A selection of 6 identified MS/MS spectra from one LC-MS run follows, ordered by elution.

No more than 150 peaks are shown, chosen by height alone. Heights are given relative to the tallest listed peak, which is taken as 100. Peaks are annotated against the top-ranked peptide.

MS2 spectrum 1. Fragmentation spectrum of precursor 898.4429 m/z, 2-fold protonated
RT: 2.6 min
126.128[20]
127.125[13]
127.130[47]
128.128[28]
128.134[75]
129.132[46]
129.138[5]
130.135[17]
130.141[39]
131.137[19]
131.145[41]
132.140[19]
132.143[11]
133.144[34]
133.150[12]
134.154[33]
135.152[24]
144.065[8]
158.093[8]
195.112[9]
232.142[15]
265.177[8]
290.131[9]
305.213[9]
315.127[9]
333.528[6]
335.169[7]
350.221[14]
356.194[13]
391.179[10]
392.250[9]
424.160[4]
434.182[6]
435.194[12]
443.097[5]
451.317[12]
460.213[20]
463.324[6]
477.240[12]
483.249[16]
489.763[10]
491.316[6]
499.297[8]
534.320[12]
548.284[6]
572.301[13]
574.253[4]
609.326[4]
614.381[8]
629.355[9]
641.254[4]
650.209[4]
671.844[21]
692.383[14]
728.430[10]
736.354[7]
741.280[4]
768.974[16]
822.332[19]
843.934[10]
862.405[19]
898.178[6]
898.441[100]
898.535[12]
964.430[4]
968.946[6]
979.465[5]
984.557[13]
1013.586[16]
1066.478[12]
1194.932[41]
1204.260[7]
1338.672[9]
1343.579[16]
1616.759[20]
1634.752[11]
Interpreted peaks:
128.134 → reporter ion
127.130 → reporter ion
129.132 → reporter ion
131.145 → reporter ion
130.141 → reporter ion
133.144 → reporter ion
134.154 → reporter ion
128.128 → reporter ion
135.152 → reporter ion
460.213 → y5-NH3
126.128 → reporter ion
131.137 → reporter ion
132.140 → reporter ion
130.135 → reporter ion
232.142 → y2
127.125 → reporter ion
133.150 → reporter ion
477.240 → y5
132.143 → reporter ion
392.250 → b1
305.213 → cleaved tag
158.093 → y1-NH3
736.354 → y8
463.324 → a2
491.316 → b2
548.284 → y6
129.138 → reporter ion
Peptide: [+304.2071]-SVFM[+15.9949]SSTTSASGTGR [90%]
Modifications: a TMTpro tag on the N-terminus and oxidation on M4
Backbone bonds with an ion: 6 of 14
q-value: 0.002

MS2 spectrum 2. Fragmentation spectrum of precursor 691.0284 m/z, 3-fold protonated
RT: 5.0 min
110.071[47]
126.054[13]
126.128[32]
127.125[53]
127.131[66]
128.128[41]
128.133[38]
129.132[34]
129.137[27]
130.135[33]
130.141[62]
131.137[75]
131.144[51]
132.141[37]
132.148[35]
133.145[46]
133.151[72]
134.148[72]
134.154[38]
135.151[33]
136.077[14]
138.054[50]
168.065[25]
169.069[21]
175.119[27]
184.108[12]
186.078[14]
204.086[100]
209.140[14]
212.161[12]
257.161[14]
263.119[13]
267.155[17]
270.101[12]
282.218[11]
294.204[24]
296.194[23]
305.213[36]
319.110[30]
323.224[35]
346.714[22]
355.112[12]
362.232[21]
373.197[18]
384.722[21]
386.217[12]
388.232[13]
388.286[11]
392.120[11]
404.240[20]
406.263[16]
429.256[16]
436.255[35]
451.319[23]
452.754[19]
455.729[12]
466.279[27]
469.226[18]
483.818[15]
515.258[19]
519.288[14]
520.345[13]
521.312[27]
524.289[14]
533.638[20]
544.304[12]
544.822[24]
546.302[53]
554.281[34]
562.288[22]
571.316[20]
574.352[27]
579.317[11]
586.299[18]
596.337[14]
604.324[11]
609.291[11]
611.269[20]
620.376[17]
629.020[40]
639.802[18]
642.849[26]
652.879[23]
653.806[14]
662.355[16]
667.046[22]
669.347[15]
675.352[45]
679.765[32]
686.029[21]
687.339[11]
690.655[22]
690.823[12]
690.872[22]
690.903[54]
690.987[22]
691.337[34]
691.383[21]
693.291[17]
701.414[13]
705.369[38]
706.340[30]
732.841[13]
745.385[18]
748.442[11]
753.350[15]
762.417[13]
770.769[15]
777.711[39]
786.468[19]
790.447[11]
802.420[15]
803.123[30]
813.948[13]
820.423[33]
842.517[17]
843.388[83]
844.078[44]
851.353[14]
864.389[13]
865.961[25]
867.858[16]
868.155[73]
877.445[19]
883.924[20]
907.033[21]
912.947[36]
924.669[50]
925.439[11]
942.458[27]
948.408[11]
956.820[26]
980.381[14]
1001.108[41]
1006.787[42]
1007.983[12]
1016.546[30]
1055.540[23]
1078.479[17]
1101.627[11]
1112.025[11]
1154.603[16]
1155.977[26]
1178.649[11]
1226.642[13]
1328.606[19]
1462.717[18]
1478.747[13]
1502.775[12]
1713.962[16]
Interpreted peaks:
843.388 → y8
131.137 → reporter ion
133.151 → reporter ion
134.148 → reporter ion
127.131 → reporter ion
130.141 → reporter ion
127.125 → reporter ion
546.302 → y6
131.144 → reporter ion
110.071 → immonium H
133.145 → reporter ion
128.128 → reporter ion
128.133 → reporter ion
705.369 → y14^2+
134.154 → reporter ion
132.141 → reporter ion
305.213 → cleaved tag
132.148 → reporter ion
436.255 → b1
129.132 → reporter ion
130.135 → reporter ion
820.423 → b5
135.151 → reporter ion
126.128 → reporter ion
706.340 → y7
1016.546 → b7
319.110 → int(C[+57.0215]SA)
942.458 → y9
175.119 → y1
129.137 → reporter ion
1055.540 → y10
745.385 → b4-H2O
662.355 → b3
1154.603 → y11
802.420 → b5-H2O
388.232 → y4
925.439 → y9-NH3
Peptide: [+304.2071]-MPETGPVLVHC[+57.0215]SAGVGR [99%]
Modifications: a TMTpro tag on the N-terminus and carbamidomethylation on C11
Backbone bonds with an ion: 11 of 16
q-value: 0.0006

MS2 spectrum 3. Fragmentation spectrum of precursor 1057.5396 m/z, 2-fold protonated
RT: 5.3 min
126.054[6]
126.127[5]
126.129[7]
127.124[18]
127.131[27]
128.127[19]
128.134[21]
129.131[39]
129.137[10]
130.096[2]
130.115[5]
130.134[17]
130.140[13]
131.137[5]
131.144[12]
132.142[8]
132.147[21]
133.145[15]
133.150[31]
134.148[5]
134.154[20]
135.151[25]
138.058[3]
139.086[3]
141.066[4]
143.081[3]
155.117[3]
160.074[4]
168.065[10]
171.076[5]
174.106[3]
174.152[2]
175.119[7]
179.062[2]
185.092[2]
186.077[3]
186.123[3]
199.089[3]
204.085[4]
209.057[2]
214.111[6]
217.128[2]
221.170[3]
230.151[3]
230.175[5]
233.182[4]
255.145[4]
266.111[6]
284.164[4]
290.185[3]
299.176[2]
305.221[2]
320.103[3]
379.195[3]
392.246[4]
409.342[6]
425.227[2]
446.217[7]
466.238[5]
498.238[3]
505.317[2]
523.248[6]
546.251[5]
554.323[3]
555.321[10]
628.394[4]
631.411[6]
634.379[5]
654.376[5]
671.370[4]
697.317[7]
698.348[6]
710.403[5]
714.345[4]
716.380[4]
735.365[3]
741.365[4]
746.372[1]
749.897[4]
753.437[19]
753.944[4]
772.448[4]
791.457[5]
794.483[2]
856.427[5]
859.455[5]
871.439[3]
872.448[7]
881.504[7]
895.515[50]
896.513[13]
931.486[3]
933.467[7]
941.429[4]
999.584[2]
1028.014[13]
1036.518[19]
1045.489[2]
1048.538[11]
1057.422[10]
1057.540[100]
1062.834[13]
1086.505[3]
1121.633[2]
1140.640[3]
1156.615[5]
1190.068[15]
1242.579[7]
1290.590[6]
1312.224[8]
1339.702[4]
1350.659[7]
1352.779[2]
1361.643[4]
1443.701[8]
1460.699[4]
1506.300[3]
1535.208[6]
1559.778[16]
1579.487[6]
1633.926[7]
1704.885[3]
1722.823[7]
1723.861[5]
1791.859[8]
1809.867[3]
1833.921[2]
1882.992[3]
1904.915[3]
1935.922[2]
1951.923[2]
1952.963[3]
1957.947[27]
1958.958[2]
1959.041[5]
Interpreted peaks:
1057.540 → precursor^2+
129.131 → reporter ion
133.150 → reporter ion
127.131 → reporter ion
135.151 → reporter ion
128.134 → reporter ion
132.147 → reporter ion
134.154 → reporter ion
753.437 → b4
128.127 → reporter ion
127.124 → reporter ion
130.134 → reporter ion
1559.778 → y15
133.145 → reporter ion
130.140 → reporter ion
131.144 → reporter ion
1048.538 → precursor-H2O^2+
129.137 → reporter ion
1443.701 → y14-NH3
132.142 → reporter ion
126.129 → reporter ion
697.317 → int(PSVSYY)
1722.823 → y16
175.119 → y1
881.504 → b6
1290.590 → y12
523.248 → y9^2+
126.127 → reporter ion
1156.615 → b9
134.148 → reporter ion
131.137 → reporter ion
654.376 → b3
941.429 → y8-NH3
1460.699 → y14
392.246 → b1
1361.643 → y13
871.439 → y7
1045.489 → y9
Peptide: [+304.2071]-SYVVAGSTSSPSVSYYR [99%]
Modifications: a TMTpro tag on the N-terminus
Backbone bonds with an ion: 10 of 16
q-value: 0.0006

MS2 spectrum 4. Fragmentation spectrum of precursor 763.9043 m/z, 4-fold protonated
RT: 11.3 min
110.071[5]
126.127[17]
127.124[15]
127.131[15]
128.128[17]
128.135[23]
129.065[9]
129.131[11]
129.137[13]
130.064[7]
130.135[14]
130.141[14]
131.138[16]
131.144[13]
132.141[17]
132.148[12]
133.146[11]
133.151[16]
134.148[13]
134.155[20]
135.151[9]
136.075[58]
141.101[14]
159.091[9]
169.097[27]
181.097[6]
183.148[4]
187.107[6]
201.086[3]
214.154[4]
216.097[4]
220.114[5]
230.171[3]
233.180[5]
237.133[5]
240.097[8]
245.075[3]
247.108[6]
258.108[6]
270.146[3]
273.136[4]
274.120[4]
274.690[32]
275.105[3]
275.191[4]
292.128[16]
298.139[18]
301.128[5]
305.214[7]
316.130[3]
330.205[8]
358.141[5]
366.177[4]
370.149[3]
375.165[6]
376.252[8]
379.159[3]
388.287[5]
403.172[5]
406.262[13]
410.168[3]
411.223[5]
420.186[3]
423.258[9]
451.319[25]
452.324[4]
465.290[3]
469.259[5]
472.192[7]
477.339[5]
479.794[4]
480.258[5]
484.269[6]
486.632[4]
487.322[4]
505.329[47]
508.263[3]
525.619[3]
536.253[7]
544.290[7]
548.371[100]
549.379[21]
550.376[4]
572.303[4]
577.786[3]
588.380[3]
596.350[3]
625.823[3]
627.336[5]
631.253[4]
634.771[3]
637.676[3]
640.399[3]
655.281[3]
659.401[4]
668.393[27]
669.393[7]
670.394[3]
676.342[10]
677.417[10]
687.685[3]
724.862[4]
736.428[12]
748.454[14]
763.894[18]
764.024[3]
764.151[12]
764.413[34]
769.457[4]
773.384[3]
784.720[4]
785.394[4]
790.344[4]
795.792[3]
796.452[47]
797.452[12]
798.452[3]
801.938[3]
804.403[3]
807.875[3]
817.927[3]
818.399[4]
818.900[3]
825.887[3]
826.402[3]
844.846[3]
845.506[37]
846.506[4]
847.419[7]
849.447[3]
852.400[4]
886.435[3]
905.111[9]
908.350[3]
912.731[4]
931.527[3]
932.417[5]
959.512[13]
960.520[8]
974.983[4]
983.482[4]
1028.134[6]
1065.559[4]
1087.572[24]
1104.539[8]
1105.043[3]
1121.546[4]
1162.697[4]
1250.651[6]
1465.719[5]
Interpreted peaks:
548.371 → y2
136.075 → immonium Y
796.452 → b4
505.329 → b2
845.506 → y5
274.690 → y2^2+
169.097 → int(PA)
668.393 → b3
451.319 → y1
1087.572 → b6
128.135 → reporter ion
549.379 → y2 isotope
134.155 → reporter ion
298.139 → int(PAE)
126.127 → reporter ion
128.128 → reporter ion
132.141 → reporter ion
131.138 → reporter ion
292.128 → int(YQ)
133.151 → reporter ion
127.124 → reporter ion
127.131 → reporter ion
748.454 → y4
130.135 → reporter ion
130.141 → reporter ion
141.101 → int(PA-CO)
134.148 → reporter ion
131.144 → reporter ion
406.262 → b1
129.137 → reporter ion
959.512 → b5
132.148 → reporter ion
797.452 → b4 isotope
129.131 → reporter ion
133.146 → reporter ion
677.417 → y3
159.091 → immonium W
423.258 → y5^2+
135.151 → reporter ion
960.520 → b5 isotope
330.205 → y3-H2O^2+
240.097 → int(EQ-H2O)
669.393 → b3 isotope
305.214 → cleaved tag
258.108 → int(EQ)
187.107 → int(SV)
1250.651 → b7
301.128 → int(NW)
477.339 → a2
1465.719 → b9
411.223 → int(LPAE)
487.322 → b2-H2O
274.120 → int(WS)
659.401 → y3-H2O
846.506 → y5 isotope
273.136 → int(NW-CO)
216.097 → int(TN)
479.794 → y6^2+
452.324 → y1 isotope
275.191 → y2^2+ isotope
420.186 → int(QYQ)
670.394 → b3 2nd isotope
798.452 → b4 2nd isotope
379.159 → int(YTN)
201.086 → int(AE)
640.399 → a3
Peptide: [+304.2071]-TVYQYQYTNWSVEQLPAEPK[+304.2071] [99%]
Modifications: a TMTpro tag on the N-terminus and a TMTpro tag on K20
Backbone bonds with an ion: 14 of 19
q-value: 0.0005

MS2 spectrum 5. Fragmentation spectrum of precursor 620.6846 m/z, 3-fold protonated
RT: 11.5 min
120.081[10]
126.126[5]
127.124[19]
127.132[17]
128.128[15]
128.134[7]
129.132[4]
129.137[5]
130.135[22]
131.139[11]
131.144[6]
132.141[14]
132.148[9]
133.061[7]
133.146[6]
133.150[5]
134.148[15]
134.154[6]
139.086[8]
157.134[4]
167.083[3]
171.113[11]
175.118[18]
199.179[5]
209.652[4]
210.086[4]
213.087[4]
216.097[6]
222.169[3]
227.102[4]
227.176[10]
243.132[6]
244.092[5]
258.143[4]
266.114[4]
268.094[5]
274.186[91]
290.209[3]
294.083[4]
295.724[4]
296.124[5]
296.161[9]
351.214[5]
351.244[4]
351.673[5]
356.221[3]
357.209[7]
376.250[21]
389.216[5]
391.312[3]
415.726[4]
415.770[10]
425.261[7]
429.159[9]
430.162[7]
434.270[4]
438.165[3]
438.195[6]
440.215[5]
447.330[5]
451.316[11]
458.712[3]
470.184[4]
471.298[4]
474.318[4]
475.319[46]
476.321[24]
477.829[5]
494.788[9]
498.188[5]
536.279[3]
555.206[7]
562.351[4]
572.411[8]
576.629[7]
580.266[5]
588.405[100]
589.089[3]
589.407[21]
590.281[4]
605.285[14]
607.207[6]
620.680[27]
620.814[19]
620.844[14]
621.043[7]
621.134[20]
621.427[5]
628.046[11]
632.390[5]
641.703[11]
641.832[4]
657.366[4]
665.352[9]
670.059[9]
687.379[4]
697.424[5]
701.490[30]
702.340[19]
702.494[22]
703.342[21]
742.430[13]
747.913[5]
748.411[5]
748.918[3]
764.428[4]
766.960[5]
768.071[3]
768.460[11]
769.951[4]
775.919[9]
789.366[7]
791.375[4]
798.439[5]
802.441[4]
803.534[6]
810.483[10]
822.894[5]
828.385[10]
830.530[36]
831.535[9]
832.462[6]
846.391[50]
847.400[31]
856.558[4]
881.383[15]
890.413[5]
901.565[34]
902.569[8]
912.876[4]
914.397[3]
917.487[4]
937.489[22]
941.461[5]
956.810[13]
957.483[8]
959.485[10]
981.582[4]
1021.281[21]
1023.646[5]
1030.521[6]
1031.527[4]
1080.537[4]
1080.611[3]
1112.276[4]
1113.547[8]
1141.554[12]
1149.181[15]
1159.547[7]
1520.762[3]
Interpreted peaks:
588.405 → b3
274.186 → y2
846.391 → y8
475.319 → b2
830.530 → b5
901.565 → b6
847.400 → y8 isotope
701.490 → b4
620.680 → precursor^3+
476.321 → b2 isotope
702.494 → b4 isotope
130.135 → reporter ion
376.250 → b1
589.407 → b3 isotope
702.340 → y6
127.124 → reporter ion
175.118 → y1
127.132 → reporter ion
134.148 → reporter ion
128.128 → reporter ion
605.285 → y5
132.141 → reporter ion
1141.554 → y11-H2O
171.113 → int(LG)
131.139 → reporter ion
227.176 → int(LL)
959.485 → y9
828.385 → y8-H2O
429.159 → int(PSED)
831.535 → b5 isotope
132.148 → reporter ion
902.569 → b6 isotope
789.366 → y7
1159.547 → y11
128.134 → reporter ion
133.146 → reporter ion
1030.521 → y10
243.132 → int(LE)
131.144 → reporter ion
134.154 → reporter ion
351.673 → y6^2+
389.216 → y3
199.179 → int(LL-CO)
941.461 → y9-H2O
129.137 → reporter ion
447.330 → a2
126.126 → reporter ion
133.150 → reporter ion
1031.527 → y10 isotope
129.132 → reporter ion
258.143 → int(LGS)
Peptide: [+304.2071]-AVLLEALGSPSEDVR [99%]
Modifications: a TMTpro tag on the N-terminus
Backbone bonds with an ion: 13 of 14
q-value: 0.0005

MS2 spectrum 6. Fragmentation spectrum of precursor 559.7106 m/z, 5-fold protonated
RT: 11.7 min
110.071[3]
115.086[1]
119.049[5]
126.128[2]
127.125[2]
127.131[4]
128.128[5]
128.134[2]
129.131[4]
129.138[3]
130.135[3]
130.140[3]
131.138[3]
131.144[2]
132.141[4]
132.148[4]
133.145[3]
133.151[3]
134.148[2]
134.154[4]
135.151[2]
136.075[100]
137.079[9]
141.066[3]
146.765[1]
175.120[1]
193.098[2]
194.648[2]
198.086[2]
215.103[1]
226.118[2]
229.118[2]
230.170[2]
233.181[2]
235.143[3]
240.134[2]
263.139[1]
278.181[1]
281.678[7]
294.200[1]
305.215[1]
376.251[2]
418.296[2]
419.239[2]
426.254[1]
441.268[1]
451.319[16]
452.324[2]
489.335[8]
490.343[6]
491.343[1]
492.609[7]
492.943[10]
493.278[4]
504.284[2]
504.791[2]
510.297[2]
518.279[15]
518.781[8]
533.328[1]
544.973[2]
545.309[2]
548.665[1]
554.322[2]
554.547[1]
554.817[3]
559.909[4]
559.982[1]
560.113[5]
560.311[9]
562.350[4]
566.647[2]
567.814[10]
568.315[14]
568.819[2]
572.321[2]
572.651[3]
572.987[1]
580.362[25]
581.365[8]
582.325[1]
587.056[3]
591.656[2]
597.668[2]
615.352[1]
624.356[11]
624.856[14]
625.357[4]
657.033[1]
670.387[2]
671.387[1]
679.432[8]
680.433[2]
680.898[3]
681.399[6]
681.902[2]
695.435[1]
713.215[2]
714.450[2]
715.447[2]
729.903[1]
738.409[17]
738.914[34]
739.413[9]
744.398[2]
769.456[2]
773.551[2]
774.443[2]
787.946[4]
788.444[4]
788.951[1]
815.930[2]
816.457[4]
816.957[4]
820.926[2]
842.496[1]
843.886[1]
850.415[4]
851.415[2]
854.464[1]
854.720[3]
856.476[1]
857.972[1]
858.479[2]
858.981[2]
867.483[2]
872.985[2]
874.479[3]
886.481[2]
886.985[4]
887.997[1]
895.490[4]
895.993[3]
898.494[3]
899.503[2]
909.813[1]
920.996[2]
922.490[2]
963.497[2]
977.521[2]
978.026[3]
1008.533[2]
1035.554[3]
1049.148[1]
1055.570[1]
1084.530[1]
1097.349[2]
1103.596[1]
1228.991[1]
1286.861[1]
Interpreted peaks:
136.075 → immonium Y
580.362 → y2
738.409 → b10^2+
451.319 → y1
518.279 → b6^2+
568.315 → b7^2+ isotope
624.856 → b8^2+ isotope
624.356 → b8^2+
492.943 → b10^3+ isotope
567.814 → b7^2+
137.079 → immonium Y isotope
518.781 → b6^2+ isotope
581.365 → y2 isotope
679.432 → y3
492.609 → b10^3+
281.678 → y2-H2O^2+
128.128 → reporter ion
132.141 → reporter ion
562.350 → y2-H2O
132.148 → reporter ion
493.278 → b10^3+ 2nd isotope
816.957 → b12^2+ isotope
895.490 → b14^2+
787.946 → b11^2+
127.131 → reporter ion
788.444 → b11^2+ isotope
129.131 → reporter ion
134.154 → reporter ion
625.357 → b8^2+ 2nd isotope
816.457 → b12^2+
133.145 → reporter ion
130.140 → reporter ion
110.071 → immonium H
898.494 → b5
130.135 → reporter ion
680.898 → b9^2+
129.138 → reporter ion
1035.554 → b6
131.138 → reporter ion
895.993 → b14^2+ isotope
133.151 → reporter ion
235.143 → int(YV-CO)
127.125 → reporter ion
858.479 → b13-H2O^2+ isotope
568.819 → b7^2+ 2nd isotope
126.128 → reporter ion
128.134 → reporter ion
134.148 → reporter ion
135.151 → reporter ion
229.118 → int(VE)
899.503 → b5 isotope
680.433 → y3 isotope
452.324 → y1 isotope
670.387 → b3
131.144 → reporter ion
886.481 → b14-H2O^2+
418.296 → b1
769.456 → b4
858.981 → b13-H2O^2+ 2nd isotope
305.215 → cleaved tag
671.387 → b3 isotope
441.268 → int(VLID)
263.139 → int(YV)
215.103 → int(DV)
857.972 → b13-H2O^2+
842.496 → y4
788.951 → b11^2+ 2nd isotope
615.352 → b8-H2O^2+
278.181 → b2^2+
Peptide: [+304.2071]-LHDVEHVLIDVGTGYYVEK[+304.2071] [99%]
Modifications: a TMTpro tag on the N-terminus and a TMTpro tag on K19
Backbone bonds with an ion: 17 of 18
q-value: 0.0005

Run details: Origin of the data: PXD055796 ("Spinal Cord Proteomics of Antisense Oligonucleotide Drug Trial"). Source organism: Homo sapiens. Experimental condition: run type: fraction series; material: spinal cord tissue; extract: high-pH reversed-phase peptide fraction; fraction: 87. Protease: trypsin. Data were collected with HCD fragmentation on Orbitrap Astral.